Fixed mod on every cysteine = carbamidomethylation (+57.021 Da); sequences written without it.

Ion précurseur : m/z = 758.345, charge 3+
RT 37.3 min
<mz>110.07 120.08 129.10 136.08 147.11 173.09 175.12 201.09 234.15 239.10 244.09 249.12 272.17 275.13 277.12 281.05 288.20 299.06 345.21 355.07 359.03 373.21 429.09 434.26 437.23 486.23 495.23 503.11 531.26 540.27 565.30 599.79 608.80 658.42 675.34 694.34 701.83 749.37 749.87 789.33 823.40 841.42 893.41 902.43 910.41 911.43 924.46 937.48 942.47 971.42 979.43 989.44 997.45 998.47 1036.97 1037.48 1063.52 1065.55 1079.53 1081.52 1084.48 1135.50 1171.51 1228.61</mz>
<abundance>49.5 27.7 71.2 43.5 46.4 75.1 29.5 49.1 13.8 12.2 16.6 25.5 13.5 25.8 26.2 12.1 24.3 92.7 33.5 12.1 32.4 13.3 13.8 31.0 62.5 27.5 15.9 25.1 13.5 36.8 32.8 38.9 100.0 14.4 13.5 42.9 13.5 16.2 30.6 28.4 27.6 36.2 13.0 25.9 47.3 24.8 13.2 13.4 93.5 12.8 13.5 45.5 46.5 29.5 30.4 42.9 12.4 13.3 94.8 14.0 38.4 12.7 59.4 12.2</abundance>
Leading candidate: AEPEKMESSISSSSEEMSLSK
Probability correct: 99%
Modifications: none
Monoisotopic mass: 2272.0087 Da
Protein: Alpha-S1-casein (CSN1S1, P47710)
Location: 78-98
Taxon: Homo sapiens
Measured neutral mass: 2272.013 Da
Order not shown by the fragments: A1-E2, P3-S9, S18-L19
Peak labels: y1-18 at 129.10 | y1 at 147.11 | a2 at 173.09 | b2 at 201.09 | y2 at 234.15 | y4 at 434.26 | y5 at 565.30 | y6 at 694.34 | y7 at 823.40 | y8-17 at 893.41 | y8 at 910.41 | b9-18 at 971.42 | y9-18 at 979.43 | b9 at 989.44 | y9 at 997.45 | y19^2+ at 1036.97 | y19^2+ isotope at 1037.48 | y10 at 1084.48 | y11 at 1171.51

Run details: The analysed material came from Homo sapiens. Fragment ions were generated by HCD.